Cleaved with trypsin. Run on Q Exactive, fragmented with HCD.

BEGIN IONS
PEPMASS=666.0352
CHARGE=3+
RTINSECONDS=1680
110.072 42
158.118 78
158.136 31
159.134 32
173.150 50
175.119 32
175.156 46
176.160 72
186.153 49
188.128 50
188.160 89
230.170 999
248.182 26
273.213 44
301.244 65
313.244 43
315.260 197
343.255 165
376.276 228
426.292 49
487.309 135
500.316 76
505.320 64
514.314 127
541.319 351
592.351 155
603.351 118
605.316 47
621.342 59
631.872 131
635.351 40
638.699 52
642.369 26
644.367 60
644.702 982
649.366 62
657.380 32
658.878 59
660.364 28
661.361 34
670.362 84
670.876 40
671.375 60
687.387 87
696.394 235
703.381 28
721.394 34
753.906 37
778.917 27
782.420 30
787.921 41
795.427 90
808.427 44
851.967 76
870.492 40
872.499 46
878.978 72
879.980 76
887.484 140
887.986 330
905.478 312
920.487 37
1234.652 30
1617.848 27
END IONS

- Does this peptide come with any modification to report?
  Yes. Modification entry: a TMT 6/10/11-plex tag on the N-terminus, oxidation on M2, a TMT 6/10/11-plex tag on K5 and a TMT 6/10/11-plex tag on K11.

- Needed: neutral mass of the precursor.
  By the relation M = (m/z − 1.00728) × 3, M is 1995.084 Da.

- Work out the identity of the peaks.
  y1	376.276
y2	505.320
y3	592.351
y4	721.394
y5	808.427
y6	905.478
y7²⁺	631.872
y8²⁺	696.394
y9²⁺	753.906
b1	343.255
b3	605.316
y2-H2O	487.309
y4-H2O	703.381
y8-H2O²⁺	687.387
b2-CH4SO	426.292
b3-CH4SO	541.319
b4-CH4SO	670.362
a1	315.260
p-CH4SO³⁺	644.702
p-NH3³⁺	660.364
cleaved tag	230.170

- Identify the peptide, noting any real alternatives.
  (+229.16)-LM(+15.99)DEK(+229.16)PSESEK(+229.16) [99%]

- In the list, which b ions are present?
  b1 and b3.

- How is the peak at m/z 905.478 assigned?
  Assignment for m/z 905.478: y6, i.e. the last 6 residues (PSESEK), charge 1+.

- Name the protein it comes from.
  Histone-lysine N-methyltransferase SMYD3 (Smyd3, Q9CWR2), residues 112 to 122.

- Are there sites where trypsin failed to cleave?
  None.